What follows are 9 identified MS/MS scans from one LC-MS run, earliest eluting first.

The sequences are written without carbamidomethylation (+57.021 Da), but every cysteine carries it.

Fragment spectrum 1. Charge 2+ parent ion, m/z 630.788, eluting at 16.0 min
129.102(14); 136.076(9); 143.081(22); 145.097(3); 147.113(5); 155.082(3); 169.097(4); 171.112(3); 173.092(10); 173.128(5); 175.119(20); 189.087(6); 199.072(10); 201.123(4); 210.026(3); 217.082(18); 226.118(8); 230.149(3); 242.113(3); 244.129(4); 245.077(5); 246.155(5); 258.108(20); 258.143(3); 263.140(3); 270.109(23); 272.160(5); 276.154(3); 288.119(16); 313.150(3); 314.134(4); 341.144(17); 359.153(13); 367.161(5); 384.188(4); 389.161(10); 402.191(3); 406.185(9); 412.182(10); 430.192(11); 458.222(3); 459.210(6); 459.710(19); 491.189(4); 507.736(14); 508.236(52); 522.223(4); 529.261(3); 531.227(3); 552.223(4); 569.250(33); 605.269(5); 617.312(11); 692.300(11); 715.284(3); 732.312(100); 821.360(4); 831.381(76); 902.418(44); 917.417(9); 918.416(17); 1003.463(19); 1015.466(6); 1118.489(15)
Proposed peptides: {"AEGTAVYYCAR": "confident, 98%"}
Molecular formula: C54H81N15O18S; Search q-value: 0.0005; Measured neutral mass: 1259.561 Da
Fragment assignments:
129.102(14) (n/a); 136.076(9) (Imm-Y); 143.081(22) (n/a); 145.097(3) (n/a); 147.113(5) (n/a); 155.082(3) (n/a); 169.097(4) (n/a); 171.112(3) (int AV); 173.092(10) (a2); 173.128(5) (n/a); 175.119(20) (y1); 189.087(6) (n/a); 199.072(10) (n/a); 201.123(4) (n/a); 210.026(3) (n/a); 217.082(18) (n/a); 226.118(8) (n/a); 230.149(3) (n/a); 242.113(3) (n/a); 244.129(4) (n/a); 245.077(5) (n/a); 246.155(5) (y2); 258.108(20) (b3); 258.143(3) (n/a); 263.140(3) (int VY); 270.109(23) (int EGT-H2O); 272.160(5) (int TAV); 276.154(3) (n/a); 288.119(16) (int EGT); 313.150(3) (n/a); 314.134(4) (n/a); 341.144(17) (b4-H2O); 359.153(13) (b4); 367.161(5) (n/a); 384.188(4) (n/a); 389.161(10) (y3-NH3); 402.191(3) (n/a); 406.185(9) (y3); 412.182(10) (b5-H2O); 430.192(11) (b5); 458.222(3) (n/a); 459.210(6) (n/a); 459.710(19) (n/a); 491.189(4) (n/a); 507.736(14) (n/a); 508.236(52) (n/a); 522.223(4) (n/a); 529.261(3) (b6); 531.227(3) (n/a); 552.223(4) (y4-NH3); 569.250(33) (y4); 605.269(5) (n/a); 617.312(11) (n/a); 692.300(11) (n/a); 715.284(3) (y5-NH3); 732.312(100) (y5); 821.360(4) (n/a); 831.381(76) (y6); 902.418(44) (y7); 917.417(9) (n/a); 918.416(17) (n/a); 1003.463(19) (y8); 1015.466(6) (n/a); 1118.489(15) (n/a)

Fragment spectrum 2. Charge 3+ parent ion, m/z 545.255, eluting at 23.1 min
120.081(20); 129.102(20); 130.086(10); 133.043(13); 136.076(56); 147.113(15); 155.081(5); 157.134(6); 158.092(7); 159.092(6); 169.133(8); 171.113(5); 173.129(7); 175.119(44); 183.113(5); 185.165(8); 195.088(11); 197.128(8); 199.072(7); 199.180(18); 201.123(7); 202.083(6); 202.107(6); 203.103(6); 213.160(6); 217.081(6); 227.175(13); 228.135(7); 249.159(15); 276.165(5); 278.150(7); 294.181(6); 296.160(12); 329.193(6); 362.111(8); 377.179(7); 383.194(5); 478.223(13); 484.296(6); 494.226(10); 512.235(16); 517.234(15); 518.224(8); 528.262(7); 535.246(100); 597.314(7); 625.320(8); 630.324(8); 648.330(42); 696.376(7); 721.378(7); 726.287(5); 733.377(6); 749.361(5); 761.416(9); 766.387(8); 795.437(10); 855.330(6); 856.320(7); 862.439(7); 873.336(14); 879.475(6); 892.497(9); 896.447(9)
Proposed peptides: {"NSCPPTSELLGTSDR": "confident, 99%"}
Molecular formula: C65H108N20O27S; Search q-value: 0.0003; Measured neutral mass: 1632.743 Da
Fragment assignments:
120.081(20) (n/a); 129.102(20) (n/a); 130.086(10) (n/a); 133.043(13) (Imm-C(cam)); 136.076(56) (n/a); 147.113(15) (n/a); 155.081(5) (n/a); 157.134(6) (n/a); 158.092(7) (y1-NH3); 159.092(6) (n/a); 169.133(8) (n/a); 171.113(5) (n/a); 173.129(7) (n/a); 175.119(44) (y1); 183.113(5) (n/a); 185.165(8) (n/a); 195.088(11) (n/a); 197.128(8) (n/a); 199.072(7) (n/a); 199.180(18) (n/a); 201.123(7) (n/a); 202.083(6) (b2); 202.107(6) (n/a); 203.103(6) (n/a); 213.160(6) (n/a); 217.081(6) (n/a); 227.175(13) (n/a); 228.135(7) (n/a); 249.159(15) (n/a); 276.165(5) (n/a); 278.150(7) (int PPT-H2O); 294.181(6) (n/a); 296.160(12) (int PPT); 329.193(6) (n/a); 362.111(8) (b3); 377.179(7) (y3); 383.194(5) (int PPTS); 478.223(13) (y4); 484.296(6) (n/a); 494.226(10) (n/a); 512.235(16) (int PPTSE); 517.234(15) (y5-H2O); 518.224(8) (y5-NH3); 528.262(7) (int PTSEL); 535.246(100) (y5); 597.314(7) (n/a); 625.320(8) (int PPTSEL); 630.324(8) (y6-H2O); 648.330(42) (y6); 696.376(7) (n/a); 721.378(7) (n/a); 726.287(5) (b7-H2O); 733.377(6) (n/a); 749.361(5) (n/a); 761.416(9) (y7); 766.387(8) (n/a); 795.437(10) (n/a); 855.330(6) (b8-H2O); 856.320(7) (b8-NH3); 862.439(7) (n/a); 873.336(14) (b8); 879.475(6) (n/a); 892.497(9) (n/a); 896.447(9) (n/a)

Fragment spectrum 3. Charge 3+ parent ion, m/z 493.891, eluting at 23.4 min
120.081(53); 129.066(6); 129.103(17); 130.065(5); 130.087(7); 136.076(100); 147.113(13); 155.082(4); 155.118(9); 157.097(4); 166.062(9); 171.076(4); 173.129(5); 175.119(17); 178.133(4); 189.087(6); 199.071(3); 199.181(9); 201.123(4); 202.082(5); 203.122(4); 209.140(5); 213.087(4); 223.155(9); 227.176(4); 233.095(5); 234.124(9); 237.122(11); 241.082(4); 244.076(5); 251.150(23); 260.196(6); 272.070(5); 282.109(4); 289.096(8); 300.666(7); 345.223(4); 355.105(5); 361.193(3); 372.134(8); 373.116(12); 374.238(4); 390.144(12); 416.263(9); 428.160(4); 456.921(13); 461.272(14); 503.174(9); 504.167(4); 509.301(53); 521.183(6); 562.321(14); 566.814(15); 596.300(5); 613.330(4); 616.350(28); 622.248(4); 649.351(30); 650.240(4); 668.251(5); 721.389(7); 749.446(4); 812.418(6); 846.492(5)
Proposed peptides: {"QCTMFYSTSNIK": "confident, 99%"}
Molecular formula: C63H98N16O21S2; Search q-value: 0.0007; Measured neutral mass: 1478.651 Da
Fragment assignments:
120.081(53) (Imm-F); 129.066(6) (n/a); 129.103(17) (y1-H2O); 130.065(5) (n/a); 130.087(7) (y1-NH3); 136.076(100) (Imm-Y); 147.113(13) (y1); 155.082(4) (n/a); 155.118(9) (n/a); 157.097(4) (n/a); 166.062(9) (n/a); 171.076(4) (int ST-H2O); 173.129(5) (n/a); 175.119(17) (n/a); 178.133(4) (n/a); 189.087(6) (int ST); 199.071(3) (n/a); 199.181(9) (n/a); 201.123(4) (n/a); 202.082(5) (int SN); 203.122(4) (n/a); 209.140(5) (n/a); 213.087(4) (n/a); 223.155(9) (n/a); 227.176(4) (n/a); 233.095(5) (int TM); 234.124(9) (n/a); 237.122(11) (n/a); 241.082(4) (n/a); 244.076(5) (n/a); 251.150(23) (n/a); 260.196(6) (y2); 272.070(5) (b2-NH3); 282.109(4) (n/a); 289.096(8) (b2); 300.666(7) (n/a); 345.223(4) (n/a); 355.105(5) (n/a); 361.193(3) (n/a); 372.134(8) (b3-H2O); 373.116(12) (b3-NH3); 374.238(4) (y3); 390.144(12) (b3); 416.263(9) (n/a); 428.160(4) (n/a); 456.921(13) (n/a); 461.272(14) (y4); 503.174(9) (b4-H2O); 504.167(4) (n/a); 509.301(53) (n/a); 521.183(6) (b4); 562.321(14) (y5); 566.814(15) (n/a); 596.300(5) (n/a); 613.330(4) (n/a); 616.350(28) (n/a); 622.248(4) (n/a); 649.351(30) (y6); 650.240(4) (b5-H2O); 668.251(5) (b5); 721.389(7) (n/a); 749.446(4) (n/a); 812.418(6) (y7); 846.492(5) (n/a)

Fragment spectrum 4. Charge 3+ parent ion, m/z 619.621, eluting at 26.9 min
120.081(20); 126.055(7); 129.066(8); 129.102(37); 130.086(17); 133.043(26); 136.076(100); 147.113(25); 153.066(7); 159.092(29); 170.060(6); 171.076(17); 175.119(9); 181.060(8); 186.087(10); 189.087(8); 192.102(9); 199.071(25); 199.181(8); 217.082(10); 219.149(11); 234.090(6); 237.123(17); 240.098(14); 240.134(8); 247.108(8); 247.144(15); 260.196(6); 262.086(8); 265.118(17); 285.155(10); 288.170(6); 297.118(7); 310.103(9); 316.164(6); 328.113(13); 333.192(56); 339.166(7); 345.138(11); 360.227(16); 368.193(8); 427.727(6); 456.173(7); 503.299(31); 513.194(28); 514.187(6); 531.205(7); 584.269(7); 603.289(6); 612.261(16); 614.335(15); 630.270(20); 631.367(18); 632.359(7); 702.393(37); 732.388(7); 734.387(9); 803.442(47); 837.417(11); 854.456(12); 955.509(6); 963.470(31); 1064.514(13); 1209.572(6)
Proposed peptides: {"ESEQGVYTCTAQGIWK": "confident, 99%"}
Molecular formula: C80H121N21O28S; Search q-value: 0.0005; Measured neutral mass: 1855.841 Da
Fragment assignments:
120.081(20) (n/a); 126.055(7) (n/a); 129.066(8) (n/a); 129.102(37) (y1-H2O); 130.086(17) (y1-NH3); 133.043(26) (Imm-C(cam)); 136.076(100) (Imm-Y); 147.113(25) (y1); 153.066(7) (n/a); 159.092(29) (Imm-W); 170.060(6) (n/a); 171.076(17) (n/a); 175.119(9) (n/a); 181.060(8) (n/a); 186.087(10) (int QG); 189.087(8) (a2); 192.102(9) (n/a); 199.071(25) (b2-H2O); 199.181(8) (n/a); 217.082(10) (b2); 219.149(11) (n/a); 234.090(6) (int TC-CO); 237.123(17) (int YT-CO); 240.098(14) (n/a); 240.134(8) (n/a); 247.108(8) (int YT-H2O); 247.144(15) (n/a); 260.196(6) (n/a); 262.086(8) (int TC); 265.118(17) (int YT); 285.155(10) (int QGV); 288.170(6) (n/a); 297.118(7) (n/a); 310.103(9) (n/a); 316.164(6) (y2-NH3); 328.113(13) (b3-H2O); 333.192(56) (y2); 339.166(7) (n/a); 345.138(11) (int SEQ); 360.227(16) (n/a); 368.193(8) (n/a); 427.727(6) (n/a); 456.173(7) (b4-H2O); 503.299(31) (y4); 513.194(28) (b5-H2O); 514.187(6) (n/a); 531.205(7) (b5); 584.269(7) (n/a); 603.289(6) (n/a); 612.261(16) (b6-H2O); 614.335(15) (y5-NH3); 630.270(20) (b6); 631.367(18) (n/a); 632.359(7) (n/a); 702.393(37) (y6); 732.388(7) (n/a); 734.387(9) (n/a); 803.442(47) (y7); 837.417(11) (n/a); 854.456(12) (n/a); 955.509(6) (n/a); 963.470(31) (y8); 1064.514(13) (y9); 1209.572(6) (y10-H2O)

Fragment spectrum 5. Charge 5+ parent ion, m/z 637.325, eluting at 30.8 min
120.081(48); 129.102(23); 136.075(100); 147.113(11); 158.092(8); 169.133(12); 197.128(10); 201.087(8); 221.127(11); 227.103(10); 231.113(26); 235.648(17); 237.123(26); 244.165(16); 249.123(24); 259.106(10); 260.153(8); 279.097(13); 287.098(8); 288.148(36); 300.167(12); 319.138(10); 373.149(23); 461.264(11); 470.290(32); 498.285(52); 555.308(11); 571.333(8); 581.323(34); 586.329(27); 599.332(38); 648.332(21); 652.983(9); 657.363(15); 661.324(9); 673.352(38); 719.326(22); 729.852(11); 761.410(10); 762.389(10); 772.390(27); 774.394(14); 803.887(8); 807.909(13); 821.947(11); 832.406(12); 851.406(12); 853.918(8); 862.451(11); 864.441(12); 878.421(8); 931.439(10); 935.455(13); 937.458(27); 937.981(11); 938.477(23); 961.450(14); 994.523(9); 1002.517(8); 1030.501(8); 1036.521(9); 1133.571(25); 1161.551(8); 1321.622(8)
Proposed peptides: {"RMPITYDNGFLFIHTDKPVYTPDQSVK": "confident, 99%"}
Molecular formula: C146H220N36O42S; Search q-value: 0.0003; Measured neutral mass: 3181.589 Da
Fragment assignments:
120.081(48) (Imm-F); 129.102(23) (y1-H2O); 136.075(100) (Imm-Y); 147.113(11) (y1); 158.092(8) (n/a); 169.133(12) (int PV-CO); 197.128(10) (int PV); 201.087(8) (n/a); 221.127(11) (n/a); 227.103(10) (n/a); 231.113(26) (n/a); 235.648(17) (n/a); 237.123(26) (n/a); 244.165(16) (n/a); 249.123(24) (n/a); 259.106(10) (n/a); 260.153(8) (a2); 279.097(13) (int YD); 287.098(8) (int DNG); 288.148(36) (b2); 300.167(12) (b5++); 319.138(10) (int NGF); 373.149(23) (n/a); 461.264(11) (y4); 470.290(32) (a4); 498.285(52) (b4); 555.308(11) (n/a); 571.333(8) (a5); 581.323(34) (b5-H2O); 586.329(27) (n/a); 599.332(38) (b5); 648.332(21) (n/a); 652.983(9) (n/a); 657.363(15) (n/a); 661.324(9) (n/a); 673.352(38) (y6); 719.326(22) (n/a); 729.852(11) (n/a); 761.410(10) (n/a); 762.389(10) (b6); 772.390(27) (n/a); 774.394(14) (y7); 803.887(8) (n/a); 807.909(13) (y14++); 821.947(11) (n/a); 832.406(12) (n/a); 851.406(12) (n/a); 853.918(8) (n/a); 862.451(11) (n/a); 864.441(12) (y15++); 878.421(8) (n/a); 931.439(10) (n/a); 935.455(13) (n/a); 937.458(27) (y8); 937.981(11) (y16++); 938.477(23) (y16++ 13C); 961.450(14) (b16++); 994.523(9) (y17++); 1002.517(8) (n/a); 1030.501(8) (n/a); 1036.521(9) (y9); 1133.571(25) (y10); 1161.551(8) (n/a); 1321.622(8) (n/a)

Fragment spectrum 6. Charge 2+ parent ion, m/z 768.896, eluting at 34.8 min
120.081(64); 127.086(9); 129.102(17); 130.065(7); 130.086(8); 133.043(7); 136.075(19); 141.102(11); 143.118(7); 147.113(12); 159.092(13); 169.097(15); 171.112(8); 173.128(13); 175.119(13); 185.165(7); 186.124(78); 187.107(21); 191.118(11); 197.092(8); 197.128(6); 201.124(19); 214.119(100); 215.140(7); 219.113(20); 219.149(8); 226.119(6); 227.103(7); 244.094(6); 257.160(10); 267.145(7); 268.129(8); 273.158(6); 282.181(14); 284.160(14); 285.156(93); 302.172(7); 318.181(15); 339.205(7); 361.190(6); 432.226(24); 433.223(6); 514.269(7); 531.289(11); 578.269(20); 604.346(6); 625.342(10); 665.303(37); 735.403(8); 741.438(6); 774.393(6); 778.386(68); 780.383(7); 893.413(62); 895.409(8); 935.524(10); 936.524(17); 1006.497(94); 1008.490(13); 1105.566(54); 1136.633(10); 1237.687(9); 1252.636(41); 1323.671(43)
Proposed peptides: {"NVAFVIDISGSMAGR": "confident, 99%"}
Molecular formula: C66H109N19O21S; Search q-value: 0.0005; Measured neutral mass: 1535.777 Da
Fragment assignments:
120.081(64) (Imm-F); 127.086(9) (n/a); 129.102(17) (n/a); 130.065(7) (n/a); 130.086(8) (n/a); 133.043(7) (n/a); 136.075(19) (n/a); 141.102(11) (n/a); 143.118(7) (int VA-CO); 147.113(12) (n/a); 159.092(13) (n/a); 169.097(15) (n/a); 171.112(8) (int VA); 173.128(13) (int IS-CO); 175.119(13) (y1); 185.165(7) (n/a); 186.124(78) (a2); 187.107(21) (n/a); 191.118(11) (int AF-CO); 197.092(8) (b2-NH3); 197.128(6) (n/a); 201.124(19) (int IS); 214.119(100) (b2); 215.140(7) (n/a); 219.113(20) (int AF); 219.149(8) (n/a); 226.119(6) (n/a); 227.103(7) (n/a); 244.094(6) (n/a); 257.160(10) (a3); 267.145(7) (b3-H2O); 268.129(8) (b3-NH3); 273.158(6) (n/a); 282.181(14) (n/a); 284.160(14) (n/a); 285.156(93) (b3); 302.172(7) (n/a); 318.181(15) (int VAF); 339.205(7) (n/a); 361.190(6) (n/a); 432.226(24) (b4); 433.223(6) (n/a); 514.269(7) (b5-NH3); 531.289(11) (b5); 578.269(20) (y6); 604.346(6) (n/a); 625.342(10) (n/a); 665.303(37) (y7); 735.403(8) (n/a); 741.438(6) (n/a); 774.393(6) (n/a); 778.386(68) (y8); 780.383(7) (n/a); 893.413(62) (y9); 895.409(8) (n/a); 935.524(10) (n/a); 936.524(17) (n/a); 1006.497(94) (y10); 1008.490(13) (n/a); 1105.566(54) (y11); 1136.633(10) (n/a); 1237.687(9) (n/a); 1252.636(41) (y12); 1323.671(43) (y13)

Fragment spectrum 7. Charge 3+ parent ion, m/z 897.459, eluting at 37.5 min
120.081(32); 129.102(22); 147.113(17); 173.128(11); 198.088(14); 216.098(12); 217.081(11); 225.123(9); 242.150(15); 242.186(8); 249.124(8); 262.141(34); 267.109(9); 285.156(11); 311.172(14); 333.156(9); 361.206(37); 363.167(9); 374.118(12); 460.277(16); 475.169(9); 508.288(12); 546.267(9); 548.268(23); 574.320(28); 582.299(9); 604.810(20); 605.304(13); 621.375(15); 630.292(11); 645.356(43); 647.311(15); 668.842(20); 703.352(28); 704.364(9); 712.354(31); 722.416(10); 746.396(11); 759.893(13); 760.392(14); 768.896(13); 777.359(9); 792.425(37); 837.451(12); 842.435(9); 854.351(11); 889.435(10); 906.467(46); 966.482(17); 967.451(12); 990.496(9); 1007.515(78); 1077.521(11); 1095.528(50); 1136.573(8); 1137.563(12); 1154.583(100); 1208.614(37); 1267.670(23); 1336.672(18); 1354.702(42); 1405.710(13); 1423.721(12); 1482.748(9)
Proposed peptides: {"LKHELTDEELQSLFTNFANVVDK": "confident, 99%"}
Molecular formula: C120H188N30O40; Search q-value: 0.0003; Measured neutral mass: 2689.355 Da
Fragment assignments:
120.081(32) (Imm-F); 129.102(22) (y1-H2O); 147.113(17) (y1); 173.128(11) (n/a); 198.088(14) (int QS-H2O); 216.098(12) (int QS); 217.081(11) (int TD); 225.123(9) (n/a); 242.150(15) (int LQ); 242.186(8) (b2); 249.124(8) (int FT); 262.141(34) (y2); 267.109(9) (int HE); 285.156(11) (int ANV); 311.172(14) (n/a); 333.156(9) (int NFA); 361.206(37) (y3); 363.167(9) (int FTN); 374.118(12) (int DEE); 460.277(16) (y4); 475.169(9) (int TDEE); 508.288(12) (b4); 546.267(9) (n/a); 548.268(23) (b9++); 574.320(28) (y5); 582.299(9) (n/a); 604.810(20) (b10++); 605.304(13) (n/a); 621.375(15) (b5); 630.292(11) (n/a); 645.356(43) (y6); 647.311(15) (n/a); 668.842(20) (b11++); 703.352(28) (b12-H2O++); 704.364(9) (n/a); 712.354(31) (b12++); 722.416(10) (b6); 746.396(11) (n/a); 759.893(13) (b13-H2O++); 760.392(14) (b13-NH3++); 768.896(13) (b13++); 777.359(9) (n/a); 792.425(37) (y7); 837.451(12) (b7); 842.435(9) (b14++); 854.351(11) (n/a); 889.435(10) (y8-NH3); 906.467(46) (y8); 966.482(17) (b8); 967.451(12) (n/a); 990.496(9) (y9-NH3); 1007.515(78) (y9); 1077.521(11) (b9-H2O); 1095.528(50) (b9); 1136.573(8) (y10-H2O); 1137.563(12) (y10-NH3); 1154.583(100) (y10); 1208.614(37) (b10); 1267.670(23) (y11); 1336.672(18) (b11); 1354.702(42) (y12); 1405.710(13) (b12-H2O); 1423.721(12) (b12); 1482.748(9) (y13)

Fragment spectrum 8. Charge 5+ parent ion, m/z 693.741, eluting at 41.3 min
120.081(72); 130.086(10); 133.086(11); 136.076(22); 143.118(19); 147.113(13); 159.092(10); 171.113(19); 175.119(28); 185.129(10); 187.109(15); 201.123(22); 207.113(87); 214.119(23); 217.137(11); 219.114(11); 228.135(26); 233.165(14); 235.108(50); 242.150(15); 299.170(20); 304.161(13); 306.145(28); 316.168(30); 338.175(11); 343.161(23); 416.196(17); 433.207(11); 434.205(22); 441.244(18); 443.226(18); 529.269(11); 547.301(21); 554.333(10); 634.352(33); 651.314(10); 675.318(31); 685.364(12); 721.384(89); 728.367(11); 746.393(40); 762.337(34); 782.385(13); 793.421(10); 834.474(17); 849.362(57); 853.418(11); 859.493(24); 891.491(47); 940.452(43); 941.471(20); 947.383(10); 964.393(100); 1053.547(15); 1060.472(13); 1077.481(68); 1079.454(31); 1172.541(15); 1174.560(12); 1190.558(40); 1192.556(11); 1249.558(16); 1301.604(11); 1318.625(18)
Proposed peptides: {"SFAAGIQALGGTNINDAMLMAVQLLDSSNQEER": "probable, 90%"}
Molecular formula: C145H238N42O52S2; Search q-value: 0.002; Measured neutral mass: 3463.669 Da
Fragment assignments:
120.081(72) (Imm-F); 130.086(10) (n/a); 133.086(11) (n/a); 136.076(22) (n/a); 143.118(19) (int GI-CO); 147.113(13) (n/a); 159.092(10) (n/a); 171.113(19) (int GI); 175.119(28) (y1); 185.129(10) (int AL); 187.109(15) (n/a); 201.123(22) (n/a); 207.113(87) (a2); 214.119(23) (n/a); 217.137(11) (n/a); 219.114(11) (int FA); 228.135(26) (int NI); 233.165(14) (n/a); 235.108(50) (b2); 242.150(15) (int IQ); 299.170(20) (int GIQ); 304.161(13) (y2); 306.145(28) (b3); 316.168(30) (int AML); 338.175(11) (n/a); 343.161(23) (int IND); 416.196(17) (b5-H2O); 433.207(11) (y3); 434.205(22) (b5); 441.244(18) (n/a); 443.226(18) (int TNIN); 529.269(11) (b6-H2O); 547.301(21) (n/a); 554.333(10) (n/a); 634.352(33) (n/a); 651.314(10) (y11-NH3++); 675.318(31) (y5); 685.364(12) (n/a); 721.384(89) (n/a); 728.367(11) (b8-H2O); 746.393(40) (b8); 762.337(34) (y6); 782.385(13) (n/a); 793.421(10) (n/a); 834.474(17) (n/a); 849.362(57) (y7); 853.418(11) (n/a); 859.493(24) (n/a); 891.491(47) (n/a); 940.452(43) (n/a); 941.471(20) (n/a); 947.383(10) (y8-NH3); 964.393(100) (y8); 1053.547(15) (n/a); 1060.472(13) (y9-NH3); 1077.481(68) (y9); 1079.454(31) (n/a); 1172.541(15) (y10-H2O); 1174.560(12) (n/a); 1190.558(40) (y10); 1192.556(11) (n/a); 1249.558(16) (n/a); 1301.604(11) (y11-NH3); 1318.625(18) (y11)

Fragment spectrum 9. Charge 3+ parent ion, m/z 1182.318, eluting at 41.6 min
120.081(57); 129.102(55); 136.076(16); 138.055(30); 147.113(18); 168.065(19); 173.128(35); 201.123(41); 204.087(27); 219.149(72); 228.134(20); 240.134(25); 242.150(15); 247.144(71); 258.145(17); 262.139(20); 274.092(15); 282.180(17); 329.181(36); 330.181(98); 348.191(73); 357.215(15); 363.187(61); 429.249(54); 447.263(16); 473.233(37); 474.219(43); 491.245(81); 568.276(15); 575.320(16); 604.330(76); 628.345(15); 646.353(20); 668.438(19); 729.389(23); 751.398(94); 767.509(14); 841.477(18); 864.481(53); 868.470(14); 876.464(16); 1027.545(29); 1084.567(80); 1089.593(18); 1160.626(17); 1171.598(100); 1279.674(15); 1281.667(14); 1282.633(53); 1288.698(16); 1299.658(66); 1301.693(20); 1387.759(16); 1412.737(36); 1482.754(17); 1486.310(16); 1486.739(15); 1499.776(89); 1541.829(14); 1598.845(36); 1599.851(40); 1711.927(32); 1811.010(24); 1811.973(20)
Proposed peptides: {"FVTVQATFGTQVVEKVVLVSLQSGYLFIQTDK": "confident, 99%"}
Molecular formula: C165H262N38O48; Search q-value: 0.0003; Measured neutral mass: 3543.932 Da
Fragment assignments:
120.081(57) (Imm-F); 129.102(55) (y1-H2O); 136.076(16) (Imm-Y); 138.055(30) (n/a); 147.113(18) (y1); 168.065(19) (n/a); 173.128(35) (int VT-CO); 201.123(41) (int VT); 204.087(27) (n/a); 219.149(72) (a2); 228.134(20) (int VQ); 240.134(25) (int EK-H2O); 242.150(15) (int LQ); 247.144(71) (b2); 258.145(17) (int EK); 262.139(20) (y2); 274.092(15) (n/a); 282.180(17) (n/a); 329.181(36) (int TVQ); 330.181(98) (b3-H2O); 348.191(73) (b3); 357.215(15) (int VEK); 363.187(61) (y3); 429.249(54) (b4-H2O); 447.263(16) (b4); 473.233(37) (y4-H2O); 474.219(43) (y4-NH3); 491.245(81) (y4); 568.276(15) (n/a); 575.320(16) (b5); 604.330(76) (y5); 628.345(15) (b6-H2O); 646.353(20) (b6); 668.438(19) (n/a); 729.389(23) (b7-H2O); 751.398(94) (y6); 767.509(14) (n/a); 841.477(18) (n/a); 864.481(53) (y7); 868.470(14) (n/a); 876.464(16) (b8-H2O); 1027.545(29) (y8); 1084.567(80) (y9); 1089.593(18) (n/a); 1160.626(17) (n/a); 1171.598(100) (y10); 1279.674(15) (b12); 1281.667(14) (n/a); 1282.633(53) (y11-NH3); 1288.698(16) (n/a); 1299.658(66) (y11); 1301.693(20) (n/a); 1387.759(16) (n/a); 1412.737(36) (y12); 1482.754(17) (y13-NH3); 1486.310(16) (n/a); 1486.739(15) (n/a); 1499.776(89) (y13); 1541.829(14) (n/a); 1598.845(36) (y14); 1599.851(40) (y14 13C); 1711.927(32) (y15); 1811.010(24) (n/a); 1811.973(20) (n/a)

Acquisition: The biological material was derived from Homo sapiens. Experimental condition: material: cord blood serum; clinical group: HLA-conferred type 1 diabetes risk; time: birth. Digestion of the proteins employed trypsin. MS/MS on Q Exactive HF, fragmentation by HCD.